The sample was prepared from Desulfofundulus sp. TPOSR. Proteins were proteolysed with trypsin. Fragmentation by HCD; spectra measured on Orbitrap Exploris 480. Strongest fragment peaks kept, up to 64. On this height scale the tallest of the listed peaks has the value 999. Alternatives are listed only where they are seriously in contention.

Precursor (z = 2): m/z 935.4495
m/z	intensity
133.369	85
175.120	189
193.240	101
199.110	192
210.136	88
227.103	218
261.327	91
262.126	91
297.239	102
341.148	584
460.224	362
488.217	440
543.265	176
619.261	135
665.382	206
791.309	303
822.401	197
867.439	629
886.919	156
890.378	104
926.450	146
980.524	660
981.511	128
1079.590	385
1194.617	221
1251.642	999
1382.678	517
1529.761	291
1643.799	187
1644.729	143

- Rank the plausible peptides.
    PENFMGDVISDFNTKR (99%)

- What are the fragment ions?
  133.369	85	unassigned
175.120	189	y1
193.240	101	unassigned
199.110	192	a2
210.136	88	unassigned
227.103	218	b2
261.327	91	unassigned
262.126	91	unassigned
297.239	102	unassigned
341.148	584	b3
460.224	362	a4
488.217	440	b4
543.265	176	unassigned
619.261	135	b5
665.382	206	y5
791.309	303	b7
822.401	197	y14++
867.439	629	y7
886.919	156	y15++
890.378	104	b8
926.450	146	prec-H2O++
980.524	660	y8
981.511	128	unassigned
1079.590	385	y9
1194.617	221	y10
1251.642	999	y11
1382.678	517	y12
1529.761	291	y13
1643.799	187	y14
1644.729	143	unassigned

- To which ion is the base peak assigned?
  m/z 1251.642 is due to y11, that is, the last 11 residues (GDVISDFNTKR), charge 1+.

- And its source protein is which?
  Elongation factor G (SAMN02745219_00901, A0A1M6DGA6, Desulfofundulus thermosubterraneus), residues 587 to 602.

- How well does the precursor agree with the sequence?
  Since the calculated m/z is 935.4436, the error works out to +6.3 ppm.